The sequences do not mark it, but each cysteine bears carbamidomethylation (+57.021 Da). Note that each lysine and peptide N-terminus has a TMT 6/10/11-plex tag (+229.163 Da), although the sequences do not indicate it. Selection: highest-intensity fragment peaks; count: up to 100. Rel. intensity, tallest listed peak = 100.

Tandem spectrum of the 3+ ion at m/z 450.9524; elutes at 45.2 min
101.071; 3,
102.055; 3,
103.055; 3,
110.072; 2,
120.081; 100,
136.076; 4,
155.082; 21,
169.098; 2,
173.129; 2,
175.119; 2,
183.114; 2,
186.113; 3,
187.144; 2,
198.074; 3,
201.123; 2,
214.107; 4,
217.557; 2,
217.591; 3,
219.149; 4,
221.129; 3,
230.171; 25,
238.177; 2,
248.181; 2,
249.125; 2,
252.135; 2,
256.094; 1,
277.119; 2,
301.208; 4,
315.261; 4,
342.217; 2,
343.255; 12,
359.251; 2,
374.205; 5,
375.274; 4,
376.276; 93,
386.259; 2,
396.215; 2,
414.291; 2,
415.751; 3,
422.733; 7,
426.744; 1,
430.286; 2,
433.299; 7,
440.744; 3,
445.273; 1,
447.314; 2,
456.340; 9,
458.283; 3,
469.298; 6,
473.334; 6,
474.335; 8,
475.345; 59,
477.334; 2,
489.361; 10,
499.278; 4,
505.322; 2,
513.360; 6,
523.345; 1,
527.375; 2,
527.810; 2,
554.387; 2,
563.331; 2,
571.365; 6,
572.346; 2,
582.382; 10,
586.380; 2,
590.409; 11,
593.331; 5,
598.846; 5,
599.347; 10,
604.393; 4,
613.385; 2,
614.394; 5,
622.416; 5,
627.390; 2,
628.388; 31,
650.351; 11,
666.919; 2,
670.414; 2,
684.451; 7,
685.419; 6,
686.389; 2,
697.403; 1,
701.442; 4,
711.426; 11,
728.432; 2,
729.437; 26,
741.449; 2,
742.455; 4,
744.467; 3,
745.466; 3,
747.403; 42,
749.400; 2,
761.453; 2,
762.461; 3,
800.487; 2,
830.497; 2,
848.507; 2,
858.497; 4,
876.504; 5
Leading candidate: IIGDTFVK (99%)
Modified residues: only the fixed ones
Explained intensity: 55%
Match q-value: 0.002
Protein match: GMP synthase [glutamine-hydrolyzing] (Gmps, Q4V7C6)
Protein positions: 339-346
Neutral mass: 1349.835 Da
Annotated peaks: 120.081 F immonium; 376.276 y1; 475.345 y2; 628.388 b4; 729.437 b5; 230.171 whole tag; 343.255 b1; 711.426 b5-18; 456.340 b2; 513.360 b3; 876.504 b6; 622.416 y3; 701.442 a5; 315.261 a1; 858.497 b6-18; 221.129 int TF-28; 238.177 y2^2; 848.507 a6; 249.125 int TF; 359.251 y1-17; 445.273 p-17^3

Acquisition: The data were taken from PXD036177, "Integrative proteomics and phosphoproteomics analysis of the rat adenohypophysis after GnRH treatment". The biological source of the sample is Rattus norvegicus. The digesting enzyme was trypsin. Fragment spectra were generated by HCD and measured on Q Exactive HF.